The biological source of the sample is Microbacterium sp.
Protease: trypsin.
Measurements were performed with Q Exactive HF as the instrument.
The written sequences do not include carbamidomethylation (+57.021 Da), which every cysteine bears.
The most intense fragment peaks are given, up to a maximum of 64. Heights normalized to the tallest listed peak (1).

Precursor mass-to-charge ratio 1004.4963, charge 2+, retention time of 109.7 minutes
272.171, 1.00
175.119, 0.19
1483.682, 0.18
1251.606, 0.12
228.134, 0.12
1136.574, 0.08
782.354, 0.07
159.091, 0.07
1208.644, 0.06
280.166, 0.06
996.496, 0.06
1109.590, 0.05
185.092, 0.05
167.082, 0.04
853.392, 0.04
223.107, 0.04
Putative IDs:
1. LNPSITMDGLLATMYDPR (confidence 0.90)
Modified residues: none; Formula: C87H142N22O28S2; Error: -1.2 ppm; Explained intensity: 88%
Peak identities:
* 272.171 = y2
* 175.119 = y1
* 1483.682 = y13
* 1251.606 = y11
* 228.134 = b2
* 1136.574 = y10
* 782.354 = y6
* 1208.644 = b12-18
* 185.092 = internal-PS
* 167.082 = internal-PS-18
* 853.392 = y7